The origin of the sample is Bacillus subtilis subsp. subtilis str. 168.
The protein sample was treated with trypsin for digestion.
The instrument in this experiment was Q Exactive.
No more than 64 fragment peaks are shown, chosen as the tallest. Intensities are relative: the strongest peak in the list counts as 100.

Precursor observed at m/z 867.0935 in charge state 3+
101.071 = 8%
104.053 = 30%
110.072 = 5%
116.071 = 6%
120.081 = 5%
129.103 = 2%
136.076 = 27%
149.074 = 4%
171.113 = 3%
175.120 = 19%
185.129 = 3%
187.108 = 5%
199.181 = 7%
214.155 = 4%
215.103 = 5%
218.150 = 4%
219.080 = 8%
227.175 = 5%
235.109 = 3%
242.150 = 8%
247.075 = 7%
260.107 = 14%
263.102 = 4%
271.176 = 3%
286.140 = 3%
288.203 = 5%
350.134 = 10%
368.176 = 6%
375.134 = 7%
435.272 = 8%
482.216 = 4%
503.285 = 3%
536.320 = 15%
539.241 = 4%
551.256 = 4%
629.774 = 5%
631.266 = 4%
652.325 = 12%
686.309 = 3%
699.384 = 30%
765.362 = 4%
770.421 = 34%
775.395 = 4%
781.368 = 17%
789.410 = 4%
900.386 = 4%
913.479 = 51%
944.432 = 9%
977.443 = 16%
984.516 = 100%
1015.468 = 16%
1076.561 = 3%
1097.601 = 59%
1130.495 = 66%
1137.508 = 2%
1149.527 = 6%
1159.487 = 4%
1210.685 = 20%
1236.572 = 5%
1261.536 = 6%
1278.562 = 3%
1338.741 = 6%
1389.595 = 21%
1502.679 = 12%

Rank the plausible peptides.
MVHNGIEYADMQLIAE(+14.02)AYTFLR (probable, 90%)

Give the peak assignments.
101.07: imm Q | 104.05: imm M | 110.07: imm H | 120.08: imm F | 136.08: imm Y | 171.11: int(GI) | 175.12: y1 | 185.13: int(IA) | 187.11: int(AE(+14.02)-CO) | 199.18: int(LI-CO) | 214.16: int(QL-CO) | 215.10: int(AE(+14.02)) | 219.08: int(DM-CO) | 227.18: int(LI) | 235.11: int(YA) | 242.15: int(QL) | 247.08: int(DM) | 260.11: int(MQ) | 271.18: y2-NH3 | 286.14: int(AE(+14.02)A) | 288.20: y2 | 350.13: int(YAD) | 368.18: b3 | 375.13: int(DMQ) | 435.27: y3 | 482.22: b4 | 536.32: y4 | 539.24: b5 | 631.27: b11++ | 652.33: b6 | 699.38: y5 | 770.42: y6 | 781.37: b7 | 913.48: y7 | 944.43: b8 | 984.52: y8 | 1015.47: b9 | 1097.60: y9 | 1130.50: b10 | 1210.69: y10 | 1261.54: b11 | 1338.74: y11 | 1389.60: b12 | 1502.68: b13

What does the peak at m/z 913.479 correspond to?
It is y7 at m/z 913.479: the last 7 residues (EAYTFLR), charge 1+.

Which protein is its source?
6-phosphogluconate dehydrogenase, NAD(+)-dependent, decarboxylating (gntZ, P12013), residues 182 to 203.